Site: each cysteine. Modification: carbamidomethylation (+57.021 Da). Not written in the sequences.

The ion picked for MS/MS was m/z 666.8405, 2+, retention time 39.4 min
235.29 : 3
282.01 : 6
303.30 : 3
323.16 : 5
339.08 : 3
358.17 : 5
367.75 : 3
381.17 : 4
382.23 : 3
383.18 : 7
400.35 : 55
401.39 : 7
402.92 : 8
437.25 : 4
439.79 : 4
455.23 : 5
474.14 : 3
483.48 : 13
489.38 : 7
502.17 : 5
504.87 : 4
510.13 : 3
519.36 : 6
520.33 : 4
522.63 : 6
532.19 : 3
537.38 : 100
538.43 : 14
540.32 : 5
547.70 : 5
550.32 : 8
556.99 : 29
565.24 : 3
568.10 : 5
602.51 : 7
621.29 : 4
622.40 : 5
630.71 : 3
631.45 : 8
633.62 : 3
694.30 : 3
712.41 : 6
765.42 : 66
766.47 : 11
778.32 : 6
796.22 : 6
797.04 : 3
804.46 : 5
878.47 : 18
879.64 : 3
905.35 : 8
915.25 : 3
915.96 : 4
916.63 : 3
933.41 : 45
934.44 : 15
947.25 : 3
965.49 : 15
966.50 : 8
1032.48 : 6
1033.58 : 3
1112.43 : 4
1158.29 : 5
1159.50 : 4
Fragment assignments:
303.30	y2
400.35	y3
537.38	y4
765.42	y6
878.47	y7
439.79	y7++
965.49	y8
483.48	y8++
556.99	y9++
455.23	b4
933.41	b8
519.36	y4-H2O
437.25	b4-H2O
550.32	b5-H2O
778.32	b7-H2O
540.32	a5
905.35	a8
401.39	y3 isotope
538.43	y4 isotope
766.47	y6 isotope
879.64	y7 isotope
934.44	b8 isotope
966.50	y8 isotope
First choice: GYFSLVEHPQR, probability 99%
Modifications: none; Elemental formula: C61H89N17O17; Precursor mass error: +3.2 ppm; Matched intensity: 71%; Protein: Ryanodine receptor 2 (Ryr2, E9Q401); Location: 3570-3580; Taxon: Mus musculus; Stretches of unproven order: G1-Y2, V6-E7, Q10-R11

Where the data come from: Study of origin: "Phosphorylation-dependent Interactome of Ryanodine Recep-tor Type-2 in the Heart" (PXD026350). The biological source of the sample is Mus musculus. The protease here was trypsin. Fragmentation was carried out by CID, with LTQ Orbitrap Discovery as the instrument. Fragments were measured at unit resolution, so match them within 0.5 m/z.